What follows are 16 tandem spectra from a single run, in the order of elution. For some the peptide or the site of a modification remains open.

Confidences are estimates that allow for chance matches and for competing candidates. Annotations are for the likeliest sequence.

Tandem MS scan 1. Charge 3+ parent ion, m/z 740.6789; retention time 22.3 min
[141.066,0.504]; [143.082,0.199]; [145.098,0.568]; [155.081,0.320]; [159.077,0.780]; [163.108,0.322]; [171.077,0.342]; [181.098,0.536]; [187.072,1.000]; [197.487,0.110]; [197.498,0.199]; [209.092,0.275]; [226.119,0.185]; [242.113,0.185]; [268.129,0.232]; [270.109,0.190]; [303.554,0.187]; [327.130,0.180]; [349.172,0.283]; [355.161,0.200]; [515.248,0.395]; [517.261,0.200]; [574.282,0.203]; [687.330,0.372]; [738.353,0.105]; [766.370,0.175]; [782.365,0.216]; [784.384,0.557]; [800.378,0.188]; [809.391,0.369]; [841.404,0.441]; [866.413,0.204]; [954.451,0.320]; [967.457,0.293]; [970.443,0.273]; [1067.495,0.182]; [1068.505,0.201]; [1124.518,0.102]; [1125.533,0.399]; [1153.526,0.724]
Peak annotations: no assignments
Putative peptide: unidentified

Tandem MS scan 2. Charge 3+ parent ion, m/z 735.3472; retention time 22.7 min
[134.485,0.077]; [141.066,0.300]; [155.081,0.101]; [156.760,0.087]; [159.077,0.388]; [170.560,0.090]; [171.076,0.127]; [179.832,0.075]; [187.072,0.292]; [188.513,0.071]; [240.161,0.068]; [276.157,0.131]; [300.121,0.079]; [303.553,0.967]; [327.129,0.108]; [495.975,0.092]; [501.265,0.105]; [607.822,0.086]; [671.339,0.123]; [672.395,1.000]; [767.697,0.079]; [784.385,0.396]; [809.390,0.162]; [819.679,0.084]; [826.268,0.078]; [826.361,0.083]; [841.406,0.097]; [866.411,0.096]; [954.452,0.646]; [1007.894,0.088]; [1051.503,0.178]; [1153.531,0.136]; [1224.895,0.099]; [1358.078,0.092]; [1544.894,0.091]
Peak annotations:
155.081,internal GP
159.077,a2
171.076,internal P[+15.9949]G
187.072,b2
276.157,y2
300.121,internal P[+15.9949]GE
327.129,b4-H2O
501.265,y5
671.339,y7
784.385,y8
809.390,y17-NH3²⁺
841.406,y9
954.452,y10
1051.503,y11
1153.531,b13
Putative peptide: GETGPAGRP[+15.9949]GEAGPP[+15.9949]GP[+15.9949]P[+15.9949]GPAGEK
Match confidence: 0.35
Also possible: -

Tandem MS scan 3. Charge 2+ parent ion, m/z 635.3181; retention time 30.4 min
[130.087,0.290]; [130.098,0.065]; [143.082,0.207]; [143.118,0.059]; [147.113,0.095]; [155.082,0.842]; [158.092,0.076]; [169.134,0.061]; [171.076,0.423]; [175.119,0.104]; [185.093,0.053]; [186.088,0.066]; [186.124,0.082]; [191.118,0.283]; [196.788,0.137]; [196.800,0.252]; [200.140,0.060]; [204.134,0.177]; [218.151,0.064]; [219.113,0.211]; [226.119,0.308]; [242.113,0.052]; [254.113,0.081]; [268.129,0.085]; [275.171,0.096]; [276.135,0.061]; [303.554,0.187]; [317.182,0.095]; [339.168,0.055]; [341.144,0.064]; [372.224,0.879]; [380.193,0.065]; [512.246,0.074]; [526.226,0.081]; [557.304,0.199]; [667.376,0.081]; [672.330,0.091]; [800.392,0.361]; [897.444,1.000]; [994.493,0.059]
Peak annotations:
130.087,y1-NH3
147.113,y1
155.082,internal GP
158.092,internal GQ-CO
186.088,internal GQ
191.118,a2
200.140,y2-H2O
218.151,y2
219.113,b2
226.119,internal QP
275.171,y3
276.135,b3
341.144,internal PGAD
372.224,y4
526.226,internal PGADGQ
557.304,y6
672.330,y7
800.392,y9
897.444,y10
994.493,y11
Putative peptide: FAGPPGADGQPGAK
Match confidence: 0.99
Also possible: -
Elemental formula: C56H84N16O18 | Bond coverage: 10 of 13 | Peptide ends: one end was not made by the enzyme

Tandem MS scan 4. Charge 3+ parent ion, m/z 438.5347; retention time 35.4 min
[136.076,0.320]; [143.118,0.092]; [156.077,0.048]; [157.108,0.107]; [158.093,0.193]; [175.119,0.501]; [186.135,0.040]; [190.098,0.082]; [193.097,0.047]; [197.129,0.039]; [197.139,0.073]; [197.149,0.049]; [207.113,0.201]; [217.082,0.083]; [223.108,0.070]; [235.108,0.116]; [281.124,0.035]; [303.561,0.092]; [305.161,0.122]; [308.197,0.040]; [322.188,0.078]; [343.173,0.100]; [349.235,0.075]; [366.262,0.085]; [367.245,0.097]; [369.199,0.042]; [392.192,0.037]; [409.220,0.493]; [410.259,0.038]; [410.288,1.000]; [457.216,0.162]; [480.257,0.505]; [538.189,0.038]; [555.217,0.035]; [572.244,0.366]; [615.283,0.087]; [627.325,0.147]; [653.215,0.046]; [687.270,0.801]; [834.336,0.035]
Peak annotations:
157.108,y1-H2O
158.093,y1-NH3
175.119,y1
186.135,a1
207.113,internal SF-CO
235.108,internal SF
305.161,y2-NH3
322.188,y2
343.173,b2
392.192,y3-NH3
409.220,y3
457.216,b3
480.257,y4
555.217,b4-NH3
572.244,b4
627.325,y5
687.270,b5
834.336,b6
Putative peptide: [+57.0215]-RENDDFASFR
Match confidence: 0.65
Also possible: RE[+57.0215]NDDFASFR, 0.05

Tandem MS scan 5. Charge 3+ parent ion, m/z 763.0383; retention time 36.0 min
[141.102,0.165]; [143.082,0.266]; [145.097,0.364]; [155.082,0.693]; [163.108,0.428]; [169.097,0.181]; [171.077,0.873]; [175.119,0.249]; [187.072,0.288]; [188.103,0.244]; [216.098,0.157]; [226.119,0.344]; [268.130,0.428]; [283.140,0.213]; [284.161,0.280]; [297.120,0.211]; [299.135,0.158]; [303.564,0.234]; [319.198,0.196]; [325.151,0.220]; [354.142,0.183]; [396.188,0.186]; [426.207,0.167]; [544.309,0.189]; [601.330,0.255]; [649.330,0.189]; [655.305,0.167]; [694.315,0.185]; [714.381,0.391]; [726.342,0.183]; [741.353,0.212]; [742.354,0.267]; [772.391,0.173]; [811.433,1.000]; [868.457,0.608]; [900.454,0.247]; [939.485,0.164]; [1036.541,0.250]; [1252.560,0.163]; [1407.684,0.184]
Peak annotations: no assignments
Putative peptide: no peptide assigned

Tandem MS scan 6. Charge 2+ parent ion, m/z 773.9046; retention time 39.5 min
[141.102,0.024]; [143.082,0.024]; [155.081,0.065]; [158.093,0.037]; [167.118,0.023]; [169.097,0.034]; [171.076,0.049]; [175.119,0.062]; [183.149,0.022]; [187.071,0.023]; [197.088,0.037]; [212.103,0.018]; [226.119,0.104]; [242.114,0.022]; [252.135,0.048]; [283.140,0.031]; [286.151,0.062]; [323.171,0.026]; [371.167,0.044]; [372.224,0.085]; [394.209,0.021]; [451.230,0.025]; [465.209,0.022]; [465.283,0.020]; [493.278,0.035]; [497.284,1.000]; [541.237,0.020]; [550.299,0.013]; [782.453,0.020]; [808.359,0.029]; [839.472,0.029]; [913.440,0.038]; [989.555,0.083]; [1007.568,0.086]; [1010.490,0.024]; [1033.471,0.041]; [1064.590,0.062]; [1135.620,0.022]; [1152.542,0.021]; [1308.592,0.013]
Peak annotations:
158.093,y1-NH3
175.119,y1
187.071,b2
286.151,y3-NH3
465.209,b6-H2O
782.453,y8
839.472,y9
1007.568,y11
1064.590,y12
1135.620,y13
Putative peptide: GEAGPAGPAGPIGP[+15.9949]VGAR
Match confidence: 0.20
Also possible: GEAGPAGPAGP[+15.9949]IGPVGAR, 0.20

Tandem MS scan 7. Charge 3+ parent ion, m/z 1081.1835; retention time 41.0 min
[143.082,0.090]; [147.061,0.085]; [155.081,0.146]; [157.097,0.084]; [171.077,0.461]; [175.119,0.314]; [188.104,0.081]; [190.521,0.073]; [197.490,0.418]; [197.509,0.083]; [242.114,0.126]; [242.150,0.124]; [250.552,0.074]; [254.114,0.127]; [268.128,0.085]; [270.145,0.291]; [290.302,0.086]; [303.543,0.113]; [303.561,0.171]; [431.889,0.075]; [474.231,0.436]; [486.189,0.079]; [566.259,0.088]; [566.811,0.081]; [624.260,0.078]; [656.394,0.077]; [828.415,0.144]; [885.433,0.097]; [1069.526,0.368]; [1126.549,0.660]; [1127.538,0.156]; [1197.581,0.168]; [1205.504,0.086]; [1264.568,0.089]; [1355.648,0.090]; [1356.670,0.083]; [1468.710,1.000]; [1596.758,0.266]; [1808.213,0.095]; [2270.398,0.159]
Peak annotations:
143.082,internal P[+15.9949]G-CO
155.081,b2
157.097,internal GV
171.077,internal P[+15.9949]G
175.119,y1
242.114,b3
242.150,internal LGA
268.128,internal GPP[+15.9949]
270.145,internal P[+15.9949]GV
474.231,y4
566.259,b7
828.415,y8
885.433,y9
1069.526,y11
1126.549,y12
1197.581,y13
1355.648,y15
1468.710,y16
1596.758,y18
Putative peptide: GPSGPP[+15.9949]GPDGNKGEP[+15.9949]GVLGAP[+15.9949]GTAGPSGPSGLP[+15.9949]GER
Match confidence: 0.35
Also possible: -

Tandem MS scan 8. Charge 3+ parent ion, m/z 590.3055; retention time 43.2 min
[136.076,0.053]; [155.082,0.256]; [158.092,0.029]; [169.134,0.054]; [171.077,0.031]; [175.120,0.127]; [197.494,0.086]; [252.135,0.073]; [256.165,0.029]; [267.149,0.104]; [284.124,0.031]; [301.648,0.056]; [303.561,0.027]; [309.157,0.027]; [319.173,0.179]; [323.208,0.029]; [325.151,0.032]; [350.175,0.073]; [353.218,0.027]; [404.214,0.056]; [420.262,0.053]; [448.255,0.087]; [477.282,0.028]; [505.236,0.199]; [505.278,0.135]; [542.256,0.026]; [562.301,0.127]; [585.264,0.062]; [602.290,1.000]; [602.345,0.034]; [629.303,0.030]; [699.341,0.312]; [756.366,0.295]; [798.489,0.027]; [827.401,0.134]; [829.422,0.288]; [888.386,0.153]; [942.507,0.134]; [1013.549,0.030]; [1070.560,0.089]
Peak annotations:
155.082,b2
158.092,y1-NH3
171.077,internal P[+15.9949]G
175.120,y1
252.135,b3
284.124,internal PGE
301.648,y6²⁺
309.157,b4
319.173,y3
325.151,internal GPP[+15.9949]G
350.175,y7²⁺
448.255,internal PPGPV
477.282,a6
505.236,y5
505.278,b6
562.301,b7
585.264,y6-NH3
602.290,y6
699.341,y7
756.366,y8
827.401,y9
829.422,b10
942.507,b11
1013.549,b12
1070.560,b13
Putative peptide: GPPGPVGPP[+15.9949]GLAGPPGESGR
Match confidence: 0.65
Also possible: -

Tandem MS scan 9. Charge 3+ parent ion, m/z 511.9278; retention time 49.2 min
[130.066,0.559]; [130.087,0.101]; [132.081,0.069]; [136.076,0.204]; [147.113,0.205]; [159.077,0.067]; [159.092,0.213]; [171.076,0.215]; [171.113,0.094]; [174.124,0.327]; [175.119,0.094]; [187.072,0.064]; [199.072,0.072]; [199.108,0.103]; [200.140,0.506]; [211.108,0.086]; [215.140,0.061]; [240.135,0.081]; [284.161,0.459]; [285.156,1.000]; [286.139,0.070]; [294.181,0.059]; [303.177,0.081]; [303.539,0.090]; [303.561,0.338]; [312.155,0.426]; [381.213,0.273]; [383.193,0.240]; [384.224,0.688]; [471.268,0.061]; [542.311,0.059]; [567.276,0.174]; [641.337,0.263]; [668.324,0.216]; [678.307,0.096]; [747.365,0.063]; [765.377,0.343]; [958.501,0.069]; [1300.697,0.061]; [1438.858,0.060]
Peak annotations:
130.087,y1-NH3
147.113,y1
159.077,internal TG
159.092,immonium W
171.113,internal PT-CO
187.072,internal GE
199.108,internal PT
285.156,b2
294.181,y2
381.213,y3
383.193,y7²⁺
384.224,b3
567.276,y5
641.337,b5
668.324,y6
747.365,y7-H2O
765.377,y7
Putative peptide: [+57.0215]-VQVWAQPTGESFK
Match confidence: 0.75
Also possible: -

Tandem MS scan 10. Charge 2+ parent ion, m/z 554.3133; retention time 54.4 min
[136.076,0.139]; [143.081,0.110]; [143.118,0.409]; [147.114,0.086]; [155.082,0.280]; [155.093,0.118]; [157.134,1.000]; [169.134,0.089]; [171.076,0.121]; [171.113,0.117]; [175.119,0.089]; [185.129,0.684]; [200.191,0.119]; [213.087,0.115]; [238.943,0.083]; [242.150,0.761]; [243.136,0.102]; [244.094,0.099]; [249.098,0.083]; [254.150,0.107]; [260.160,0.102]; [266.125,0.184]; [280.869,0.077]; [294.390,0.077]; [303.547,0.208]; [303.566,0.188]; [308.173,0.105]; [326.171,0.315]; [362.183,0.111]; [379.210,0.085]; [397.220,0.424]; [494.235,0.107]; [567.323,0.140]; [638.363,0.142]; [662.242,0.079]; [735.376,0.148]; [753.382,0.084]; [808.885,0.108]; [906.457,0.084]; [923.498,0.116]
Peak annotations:
143.118,internal GL-CO
157.134,a2
171.113,internal GL
185.129,b2
242.150,b3
243.136,y2-NH3
244.094,internal DAG
260.160,y2
266.125,internal HQ
308.173,internal GLH
379.210,y3-H2O
397.220,y3
567.323,y5
638.363,y6
735.376,y7-H2O
753.382,y7
923.498,y9
Putative peptide: LAGLDAGLHQL
Match confidence: 0.99
Also possible: -
Elemental formula: C49H82N14O15 | Bond coverage: 7 of 10 | Peptide ends: one end was not made by the enzyme

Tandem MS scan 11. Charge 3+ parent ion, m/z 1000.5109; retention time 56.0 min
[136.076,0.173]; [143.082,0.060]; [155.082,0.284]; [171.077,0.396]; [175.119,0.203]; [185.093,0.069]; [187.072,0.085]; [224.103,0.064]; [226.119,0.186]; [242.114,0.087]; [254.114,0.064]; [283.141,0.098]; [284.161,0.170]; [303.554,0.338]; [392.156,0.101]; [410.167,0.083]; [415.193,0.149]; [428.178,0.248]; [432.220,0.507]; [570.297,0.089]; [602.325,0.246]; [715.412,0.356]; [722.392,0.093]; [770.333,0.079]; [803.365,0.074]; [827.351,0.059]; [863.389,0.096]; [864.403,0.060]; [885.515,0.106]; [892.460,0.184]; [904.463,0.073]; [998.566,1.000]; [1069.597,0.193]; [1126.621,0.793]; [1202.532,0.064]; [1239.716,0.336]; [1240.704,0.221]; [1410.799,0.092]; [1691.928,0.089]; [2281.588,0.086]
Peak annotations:
143.082,internal P[+15.9949]G-CO
155.082,b2
171.077,internal P[+15.9949]G
175.119,y1
185.093,internal PS
187.072,internal GE
224.103,b3-H2O
226.119,internal PQ
242.114,b3
283.141,internal GPQ
284.161,internal P[+15.9949]GI
410.167,b5-H2O
415.193,y4-NH3
428.178,b5
432.220,y4
602.325,y6
715.412,y7
770.333,b9
827.351,b10
885.515,y9
998.566,y10
1069.597,y11
1126.621,y12
1239.716,y13
1691.928,y18
Putative peptide: GPSGEP[+15.9949]GTAGPP[+15.9949]GTP[+15.9949]GPQGLLGAP[+15.9949]GILGLP[+15.9949]GSR
Match confidence: 0.30
Also possible: -

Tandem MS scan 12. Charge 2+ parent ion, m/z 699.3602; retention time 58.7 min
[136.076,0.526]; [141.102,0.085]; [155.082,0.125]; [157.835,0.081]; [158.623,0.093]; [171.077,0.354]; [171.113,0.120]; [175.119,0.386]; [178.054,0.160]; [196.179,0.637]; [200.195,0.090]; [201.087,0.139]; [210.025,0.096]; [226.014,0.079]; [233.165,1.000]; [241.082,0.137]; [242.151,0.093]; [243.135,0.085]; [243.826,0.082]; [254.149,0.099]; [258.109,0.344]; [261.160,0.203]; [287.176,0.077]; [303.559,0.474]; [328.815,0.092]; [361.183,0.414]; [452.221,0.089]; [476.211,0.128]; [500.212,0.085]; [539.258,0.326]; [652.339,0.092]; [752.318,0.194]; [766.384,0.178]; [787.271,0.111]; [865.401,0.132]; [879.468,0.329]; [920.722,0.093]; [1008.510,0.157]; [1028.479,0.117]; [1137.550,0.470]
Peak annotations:
136.076,immonium Y
175.119,y1
233.165,a2
243.135,internal LE
261.160,b2
452.221,y3
539.258,y4
652.339,y5
766.384,y6
879.468,y7
1008.510,y8
1137.550,y9
Putative peptide: FLEELNLSYNR
Match confidence: 0.99
Also possible: -
Elemental formula: C63H96N16O20 | Bond coverage: 8 of 10 | Peptide ends: one end was not made by the enzyme

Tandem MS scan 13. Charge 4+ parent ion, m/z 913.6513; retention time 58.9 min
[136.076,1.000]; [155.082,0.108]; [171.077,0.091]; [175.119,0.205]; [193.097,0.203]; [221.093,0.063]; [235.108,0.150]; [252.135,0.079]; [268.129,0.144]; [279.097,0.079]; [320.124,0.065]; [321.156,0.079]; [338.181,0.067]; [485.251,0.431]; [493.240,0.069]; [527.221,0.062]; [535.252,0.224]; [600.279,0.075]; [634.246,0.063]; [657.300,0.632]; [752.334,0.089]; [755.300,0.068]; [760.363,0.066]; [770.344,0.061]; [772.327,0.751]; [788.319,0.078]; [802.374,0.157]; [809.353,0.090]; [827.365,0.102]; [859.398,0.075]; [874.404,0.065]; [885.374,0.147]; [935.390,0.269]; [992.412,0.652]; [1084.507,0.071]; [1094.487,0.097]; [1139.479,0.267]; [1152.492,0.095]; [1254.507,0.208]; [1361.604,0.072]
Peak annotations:
136.076,immonium Y
155.082,internal GP
171.077,internal P[+15.9949]G
175.119,y1
193.097,internal GY-CO
221.093,internal GY
252.135,internal GPP
268.129,internal GPP[+15.9949]
279.097,internal YD
320.124,internal DFG
321.156,y2-NH3
338.181,y2
485.251,y3
493.240,internal PAGPP[+15.9949]G
527.221,b6-H2O
535.252,internal PP[+15.9949]GPP[+15.9949]G
600.279,y4
657.300,y5
752.334,b9-H2O
755.300,y6-NH3
770.344,b9
772.327,y6
809.353,b10-H2O
827.365,b10
935.390,y7
992.412,y8
1094.487,b13
1139.479,y9
1254.507,y10
1361.604,b16
Putative peptide: GSQGSQGPAGPP[+15.9949]GPP[+15.9949]GPP[+15.9949]GPPGPSGGGYDFGYDGDFYR
Match confidence: 0.15
Also possible: GSQGSQGPAGPP[+15.9949]GPP[+15.9949]GPPGPP[+15.9949]GPSGGGYDFGYDGDFYR, 0.15

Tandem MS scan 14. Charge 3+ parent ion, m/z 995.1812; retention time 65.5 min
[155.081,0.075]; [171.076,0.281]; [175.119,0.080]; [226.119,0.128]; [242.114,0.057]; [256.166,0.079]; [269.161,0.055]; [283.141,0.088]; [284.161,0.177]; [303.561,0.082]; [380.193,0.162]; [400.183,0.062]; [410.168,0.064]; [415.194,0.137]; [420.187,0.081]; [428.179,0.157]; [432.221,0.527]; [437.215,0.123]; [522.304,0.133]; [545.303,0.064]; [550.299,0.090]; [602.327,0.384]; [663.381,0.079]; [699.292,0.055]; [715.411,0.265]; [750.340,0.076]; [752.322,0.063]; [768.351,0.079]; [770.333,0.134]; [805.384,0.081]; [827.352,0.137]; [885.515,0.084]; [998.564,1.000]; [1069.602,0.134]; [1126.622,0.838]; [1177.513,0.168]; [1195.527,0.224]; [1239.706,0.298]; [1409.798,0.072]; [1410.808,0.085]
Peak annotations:
155.081,b2
171.076,internal P[+15.9949]G
175.119,y1
226.119,internal PQ
242.114,b3
283.141,internal GPQ
284.161,internal P[+15.9949]GI
380.193,internal PGPQ
400.183,a5
410.168,b5-H2O
415.194,y4-NH3
428.179,b5
432.221,y4
437.215,internal PGPQG
545.303,y5
550.299,internal PGPQGL
602.327,y6
699.292,b8
715.411,y7
752.322,b9-H2O
770.333,b9
827.352,b10
885.515,y9
998.564,y10
1069.602,y11
1126.622,y12
1177.513,b14-H2O
1195.527,b14
1239.706,y13
Putative peptide: GPSGEP[+15.9949]GTAGPP[+15.9949]GTPGPQGLLGAP[+15.9949]GILGLP[+15.9949]GSR
Match confidence: 0.70
Also possible: -

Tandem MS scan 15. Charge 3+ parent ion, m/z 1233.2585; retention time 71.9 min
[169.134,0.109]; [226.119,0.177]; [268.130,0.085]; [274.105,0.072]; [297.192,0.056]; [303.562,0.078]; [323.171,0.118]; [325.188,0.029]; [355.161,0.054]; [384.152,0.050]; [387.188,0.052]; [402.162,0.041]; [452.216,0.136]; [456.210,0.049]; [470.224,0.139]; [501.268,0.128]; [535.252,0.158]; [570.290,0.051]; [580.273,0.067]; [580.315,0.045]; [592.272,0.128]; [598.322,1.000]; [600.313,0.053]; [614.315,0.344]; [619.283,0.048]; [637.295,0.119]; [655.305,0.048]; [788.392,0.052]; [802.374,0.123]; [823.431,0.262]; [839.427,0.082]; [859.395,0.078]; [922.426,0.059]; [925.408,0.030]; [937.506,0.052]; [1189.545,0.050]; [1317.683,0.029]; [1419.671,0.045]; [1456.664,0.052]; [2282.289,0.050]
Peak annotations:
226.119,internal PQ
268.130,internal GPP[+15.9949]
274.105,b3
323.171,internal PQP
325.188,internal AGPV
355.161,internal PQE
384.152,b5-H2O
387.188,y3-NH3
402.162,b5
452.216,internal PPQE
501.268,y4
535.252,internal PP[+15.9949]GPP[+15.9949]G
580.273,b7-H2O
580.315,y5-H2O
598.322,y5
637.295,b8-H2O
655.305,b8
823.431,y7
922.426,b11
1189.545,b14
1317.683,y11
1456.664,b17
Putative peptide: TGDAGPVGPP[+15.9949]GPP[+15.9949]GP[+15.9949]PGPP[+15.9949]GPPSGGFDFSFLPQPPQEK
Match confidence: 0.15
Also possible: TGDAGPVGPP[+15.9949]GP[+15.9949]PGPP[+15.9949]GPP[+15.9949]GPPSGGFDFSFLPQPPQEK, 0.15

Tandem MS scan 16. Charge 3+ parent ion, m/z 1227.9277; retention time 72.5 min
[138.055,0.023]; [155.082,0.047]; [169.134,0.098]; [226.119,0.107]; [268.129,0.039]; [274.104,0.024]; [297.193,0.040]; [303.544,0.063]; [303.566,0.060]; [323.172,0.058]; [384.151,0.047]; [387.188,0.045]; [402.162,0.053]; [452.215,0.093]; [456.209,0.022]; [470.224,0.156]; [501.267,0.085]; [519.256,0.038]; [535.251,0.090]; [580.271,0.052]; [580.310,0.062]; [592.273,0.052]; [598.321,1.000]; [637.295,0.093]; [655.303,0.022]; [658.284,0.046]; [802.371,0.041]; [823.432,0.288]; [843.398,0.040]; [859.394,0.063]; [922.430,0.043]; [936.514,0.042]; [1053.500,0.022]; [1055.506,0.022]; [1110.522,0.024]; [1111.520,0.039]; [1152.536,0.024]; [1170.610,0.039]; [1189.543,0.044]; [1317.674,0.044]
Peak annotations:
155.082,internal GP
226.119,internal PQ
268.129,internal GPP[+15.9949]
274.104,b3
323.172,internal PQP
384.151,b5-H2O
387.188,y3-NH3
402.162,b5
452.215,internal PPQE
501.267,y4
519.256,internal PGP[+15.9949]PGP
535.251,internal PP[+15.9949]GP[+15.9949]PG
580.271,b7-H2O
580.310,y5-H2O
598.321,y5
637.295,b8-H2O
655.303,b8
823.432,y7
922.430,b11
936.514,y8
1170.610,y10
1189.543,b14
1317.674,y11
Putative peptide: TGDAGPVGPP[+15.9949]GP[+15.9949]PGP[+15.9949]PGPPGPPSGGFDFSFLPQPPQEK
Match confidence: 0.10
Also possible: TGDAGPVGP[+15.9949]PGPP[+15.9949]GP[+15.9949]PGPPGPPSGGFDFSFLPQPPQEK, 0.10; TGDAGPVGP[+15.9949]PGP[+15.9949]PGPP[+15.9949]GPPGPPSGGFDFSFLPQPPQEK, 0.10; TGDAGPVGP[+15.9949]PGP[+15.9949]PGPPGPP[+15.9949]GPPSGGFDFSFLPQPPQEK, 0.10

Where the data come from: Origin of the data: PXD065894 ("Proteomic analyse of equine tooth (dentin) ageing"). The sample derives from Equus caballus. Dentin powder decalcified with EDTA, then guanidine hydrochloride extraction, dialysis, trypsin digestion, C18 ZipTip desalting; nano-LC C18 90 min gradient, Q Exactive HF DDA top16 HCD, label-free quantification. Sample conditions: material: dentin. Enzymatic digestion was performed using trypsin. Measurements were performed with Q Exactive HF as the instrument.